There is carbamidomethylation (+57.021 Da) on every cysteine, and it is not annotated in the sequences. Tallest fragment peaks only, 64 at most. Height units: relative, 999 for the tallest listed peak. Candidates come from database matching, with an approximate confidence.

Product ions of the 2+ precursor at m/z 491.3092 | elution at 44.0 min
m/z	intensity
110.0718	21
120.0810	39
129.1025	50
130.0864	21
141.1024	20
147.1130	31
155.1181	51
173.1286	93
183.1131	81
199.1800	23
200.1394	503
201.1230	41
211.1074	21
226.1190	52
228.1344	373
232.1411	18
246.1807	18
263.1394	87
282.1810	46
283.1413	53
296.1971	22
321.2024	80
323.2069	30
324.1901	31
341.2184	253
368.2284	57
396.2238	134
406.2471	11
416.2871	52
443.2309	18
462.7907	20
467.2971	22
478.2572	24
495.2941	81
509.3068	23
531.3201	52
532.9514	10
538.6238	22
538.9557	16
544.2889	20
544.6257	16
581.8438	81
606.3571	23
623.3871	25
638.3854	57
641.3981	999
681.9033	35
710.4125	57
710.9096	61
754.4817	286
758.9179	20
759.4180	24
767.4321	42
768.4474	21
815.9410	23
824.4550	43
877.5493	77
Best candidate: NLIPQGIVK, favoured, 75%; or something else, outside chance, 25%
Fragment annotation:
- y6, 641.3981
- a2, 200.1394
- b2, 228.1344
- y7, 754.4817
- b3, 341.2184
- internal-IPQG, 396.2238
- internal-PQGIV, 495.2941
- y6^2, 321.2024
- internal-PQG, 283.1413
- y4, 416.2871
- internal-PQ, 226.1190
- y1-18, 129.1025
- y1, 147.1130
- b3-17, 324.1901
- b3-18, 323.2069
- y1-17, 130.0864
- b2-17, 211.1074
- y2, 246.1807

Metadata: Organism of origin: Homo sapiens. Precursor fragmentation: HCD.